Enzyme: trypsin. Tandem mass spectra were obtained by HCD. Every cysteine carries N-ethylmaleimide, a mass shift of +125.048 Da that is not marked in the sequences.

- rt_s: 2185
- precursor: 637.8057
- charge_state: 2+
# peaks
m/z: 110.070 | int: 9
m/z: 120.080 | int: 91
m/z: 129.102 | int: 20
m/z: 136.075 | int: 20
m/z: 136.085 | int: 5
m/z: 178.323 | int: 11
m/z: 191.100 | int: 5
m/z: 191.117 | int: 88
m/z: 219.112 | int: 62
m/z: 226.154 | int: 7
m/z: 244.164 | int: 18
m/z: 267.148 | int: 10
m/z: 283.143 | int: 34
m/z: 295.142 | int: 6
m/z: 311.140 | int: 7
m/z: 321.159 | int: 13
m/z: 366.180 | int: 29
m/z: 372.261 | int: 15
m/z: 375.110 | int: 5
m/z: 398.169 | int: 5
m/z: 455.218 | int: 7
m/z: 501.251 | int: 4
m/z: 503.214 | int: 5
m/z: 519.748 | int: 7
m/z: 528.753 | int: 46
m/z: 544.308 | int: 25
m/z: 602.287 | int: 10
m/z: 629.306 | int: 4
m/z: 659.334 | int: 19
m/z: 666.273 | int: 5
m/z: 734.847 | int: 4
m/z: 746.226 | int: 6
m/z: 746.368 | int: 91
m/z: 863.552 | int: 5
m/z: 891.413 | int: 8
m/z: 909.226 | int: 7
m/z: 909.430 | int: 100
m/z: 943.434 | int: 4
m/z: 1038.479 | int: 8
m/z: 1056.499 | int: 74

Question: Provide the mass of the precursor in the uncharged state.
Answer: Evaluating 2 × (m/z − 1.00728) gives 1273.597 Da.

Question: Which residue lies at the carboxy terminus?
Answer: Lysine (K)

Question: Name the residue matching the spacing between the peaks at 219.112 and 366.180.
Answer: A difference of 147.068 is observed; it matches phenylalanine (F), residue mass 147.068.

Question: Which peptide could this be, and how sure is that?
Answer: AFFYSN[+0.9840]GDKPK - high

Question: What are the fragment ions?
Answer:
y2	244.164
y3	372.261
y5	544.308
y6	659.334
y7	746.368
y8	909.430
y8^2	455.218
y9	1056.499
y9^2	528.753
y10^2	602.287
b2	219.112
b3	366.180
y1-H2O	129.102
y2-H2O	226.154
y8-H2O	891.413
y9-H2O	1038.479
y9-H2O^2	519.748
a2	191.117
int FF-CO	267.148
int FY-CO	283.143
int FF	295.142
int FY	311.140
int FYS	398.169
Imm-F	120.080
Imm-Y	136.075

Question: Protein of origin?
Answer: BY PROTMAP: gi|472586288|gb|EMS23816.1| glycogen synthase kinase 3 beta [Rhodosporidium toruloides NP11] (FGENESH: predicted gene_12.171, A0A0K3CNT7, Rhodotorula toruloides), residues 227 to 237 (shared; other genes: 3).

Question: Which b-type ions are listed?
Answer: b2 and b3.

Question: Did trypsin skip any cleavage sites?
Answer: Zero missed sites.